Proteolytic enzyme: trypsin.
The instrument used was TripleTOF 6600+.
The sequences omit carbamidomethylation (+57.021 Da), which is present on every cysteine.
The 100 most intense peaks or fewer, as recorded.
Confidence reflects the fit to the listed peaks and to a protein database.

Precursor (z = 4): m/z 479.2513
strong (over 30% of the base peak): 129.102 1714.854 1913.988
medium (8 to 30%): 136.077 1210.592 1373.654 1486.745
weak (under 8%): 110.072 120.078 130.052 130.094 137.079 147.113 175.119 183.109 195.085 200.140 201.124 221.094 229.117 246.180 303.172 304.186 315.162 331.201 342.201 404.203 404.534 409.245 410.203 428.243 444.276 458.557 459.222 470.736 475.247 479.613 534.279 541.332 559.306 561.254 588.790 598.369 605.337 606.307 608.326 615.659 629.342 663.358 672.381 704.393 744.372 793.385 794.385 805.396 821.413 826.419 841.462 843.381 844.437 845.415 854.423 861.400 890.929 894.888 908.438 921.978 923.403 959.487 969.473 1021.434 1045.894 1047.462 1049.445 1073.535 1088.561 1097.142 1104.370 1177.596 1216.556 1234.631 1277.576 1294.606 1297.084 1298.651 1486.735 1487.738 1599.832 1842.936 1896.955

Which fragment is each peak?
1913.988: precursor | 1714.854: y13 | 1373.654: y10 | 1210.592: y9 | 136.077: immonium Y | 1073.535: y8 | 110.072: immonium H | 200.140: b2 | 1486.735: y11 | 1842.936: y14 | 342.201: DLL internal | 175.119: y1 | 303.172: y2 | 315.162: b3 | 404.203: y9³⁺ | 921.978: y14²⁺ | 458.557: y10³⁺ | 1599.832: y12 | 137.079: immonium Y+i | 959.487: y7 | 561.254: y4 | 704.393: b6 | 404.534: y9³⁺+i | 428.243: b4 | 541.332: b5 | 841.462: b7 | 1487.738: y11+i

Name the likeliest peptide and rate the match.
AKDLLYHNLEREEQR (prob. 0.99)

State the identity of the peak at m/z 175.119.
That's y1 at m/z 175.119, in other words the last residue (R), charge 1+.

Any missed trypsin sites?
2, located after K2 and R11.

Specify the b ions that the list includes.
b2, b3, b4, b5, b6 and b7.

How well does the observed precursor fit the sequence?
Error in ppm: +0.3 (calculated m/z 479.2512).